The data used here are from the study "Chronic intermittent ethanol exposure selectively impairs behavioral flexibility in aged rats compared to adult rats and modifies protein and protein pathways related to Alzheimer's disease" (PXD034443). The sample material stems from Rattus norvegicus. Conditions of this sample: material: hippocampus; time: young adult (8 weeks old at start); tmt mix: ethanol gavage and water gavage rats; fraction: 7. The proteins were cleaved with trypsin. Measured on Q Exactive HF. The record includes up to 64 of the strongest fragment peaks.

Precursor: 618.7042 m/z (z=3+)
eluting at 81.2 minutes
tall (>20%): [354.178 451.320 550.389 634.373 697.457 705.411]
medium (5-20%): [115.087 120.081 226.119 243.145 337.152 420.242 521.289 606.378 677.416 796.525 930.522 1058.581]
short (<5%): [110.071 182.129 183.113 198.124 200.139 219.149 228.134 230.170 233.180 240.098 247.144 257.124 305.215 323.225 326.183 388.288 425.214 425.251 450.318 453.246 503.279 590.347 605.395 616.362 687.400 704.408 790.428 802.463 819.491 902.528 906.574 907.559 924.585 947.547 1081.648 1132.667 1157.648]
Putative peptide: (+304.21)-DTIAPQQVFVK(+304.21)
Est. probability: 0.99
Runners-up: n/a
Mods: a TMTpro tag on the N-terminus and a TMTpro tag on K11
Calculated monoisotopic mass: 1853.0908 Da
Precursor error: -0.0 ppm
Cleavages seen: 10 of 10
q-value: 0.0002
From protein: Protein associated with LIN7 2, MAGUK p55 family member (Pals2, B5DFE0)
Protein positions: 237-247
Taxon: Rattus norvegicus
Explained peaks:
m/z 705.411: b4+
m/z 697.457: y3+
m/z 451.320: y1+
m/z 634.373: b3+
m/z 354.178: int. PQQ
m/z 550.389: y2+
m/z 226.119: int. PQ
m/z 521.289: b2+
m/z 930.522: b6+
m/z 796.525: y4+
m/z 1058.581: b7+
m/z 606.378: a3+
m/z 120.081: immonium F
m/z 420.242: b1+
m/z 677.416: a4+
m/z 219.149: int. VF-CO
m/z 924.585: y5+
m/z 198.124: int. PQ-CO
m/z 616.362: b3-H2O+
m/z 453.246: int. PQQV
m/z 305.215: intact tag
m/z 907.559: y5-NH3+
m/z 257.124: int. QQ
m/z 425.214: int. APQQ
m/z 1157.648: b8+
m/z 200.139: int. QV-CO
m/z 902.528: a6+
m/z 802.463: b5+
m/z 687.400: b4-H2O+
m/z 247.144: int. VF
m/z 503.279: b2-H2O+
m/z 228.134: int. QV
m/z 1132.667: y7-NH3+